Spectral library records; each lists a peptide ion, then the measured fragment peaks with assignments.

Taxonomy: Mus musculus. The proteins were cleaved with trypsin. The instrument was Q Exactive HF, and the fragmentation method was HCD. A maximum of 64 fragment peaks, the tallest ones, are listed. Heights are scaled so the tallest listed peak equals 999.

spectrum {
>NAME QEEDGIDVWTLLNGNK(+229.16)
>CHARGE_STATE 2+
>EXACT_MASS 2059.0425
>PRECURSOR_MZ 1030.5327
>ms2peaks
1) 102.056(80) imm. E
2) 120.081(113)
3) 136.076(74)
4) 138.055(95)
5) 159.092(124) imm. W
6) 175.119(88)
7) 200.140(91)
8) 212.103(77)
9) 213.087(71)
10) 230.114(101) a(2)
11) 230.171(521) whole tag
12) 240.098(143) b(2)-H2O
13) 241.082(225) b(2)-NH3
14) 258.109(168) b(2)
15) 284.088(92) internal EDG-H2O
16) 302.099(155) internal EDG
17) 345.198(90)
18) 369.141(159) b(3)-H2O
19) 369.177(145)
20) 370.124(133) b(3)-NH3
21) 376.276(603) y(1)
22) 387.151(181) b(3)
23) 397.172(87)
24) 401.166(317) internal DGID
25) 458.281(108)
26) 484.168(235) b(4)-H2O
27) 489.270(94)
28) 489.360(88)
29) 490.319(166) y(2)
30) 491.300(77)
31) 512.200(192)
32) 524.163(98)
33) 530.210(125)
34) 541.190(79) b(5)-H2O
35) 542.173(210) b(5)-NH3
36) 547.341(632) y(3)
37) 588.339(107)
38) 604.388(170)
39) 605.345(103)
40) 609.252(170)
41) 627.264(82)
42) 637.247(68)
43) 644.357(130) y(4)-NH3
44) 655.257(109) b(6)-NH3
45) 661.383(999) y(4)
46) 703.456(98)
47) 733.412(80)
48) 752.274(68)
49) 757.442(126) y(5)-NH3
50) 769.297(192) b(7)-H2O
51) 770.287(136) b(7)-NH3
52) 774.468(843) y(5)
53) 887.551(559) y(6)
54) 919.509(105)
55) 971.574(106) y(7)-NH3
56) 988.599(807) y(7)
57) 1016.471(70)
58) 1021.523(112) parent-H2O 2+
59) 1025.538(122)
60) 1157.656(139) y(8)-NH3
61) 1174.679(803) y(8)
62) 1273.750(184) y(9)
63) 1388.776(239) y(10)
64) 1558.881(80) y(12)
}
Reliability: 99%